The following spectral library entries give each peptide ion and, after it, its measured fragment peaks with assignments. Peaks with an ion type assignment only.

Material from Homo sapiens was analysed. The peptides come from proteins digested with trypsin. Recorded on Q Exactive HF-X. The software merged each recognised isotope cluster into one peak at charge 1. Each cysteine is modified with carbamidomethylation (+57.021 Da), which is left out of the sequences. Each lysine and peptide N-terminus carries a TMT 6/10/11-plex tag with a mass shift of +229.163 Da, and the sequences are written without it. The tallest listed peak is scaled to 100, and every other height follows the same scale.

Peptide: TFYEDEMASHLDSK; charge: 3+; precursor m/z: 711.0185
102.055 : 15 [immonium E];
104.053 : 18 [immonium M];
110.072 : 100 [immonium H];
120.081 : 13 [immonium F];
136.076 : 17 [immonium Y];
197.104 : 8 [int(SH-CO)];
223.156 : 10 [y2-H2O++];
225.099 : 14 [int(SH)];
230.171 : 63 [intact tag];
245.078 : 8 [int(ED)];
251.151 : 7 [int(HL)];
331.219 : 11 [b1];
376.277 : 18 [y1];
463.309 : 53 [y2];
478.288 : 14 [b2];
578.337 : 50 [y3];
613.356 : 3 [a3];
641.352 : 14 [b3];
691.421 : 39 [y4];
770.395 : 16 [b4];
828.480 : 20 [y5];
885.423 : 42 [b5];
915.513 : 7 [y6];
986.470 : 4 [a6];
986.550 : 5 [y7];
1014.466 : 49 [b6];
1145.507 : 16 [b7];
1216.545 : 13 [b8];
1285.564 : 9 [b9-H2O];
1303.575 : 11 [b9]
ID confidence: 0.99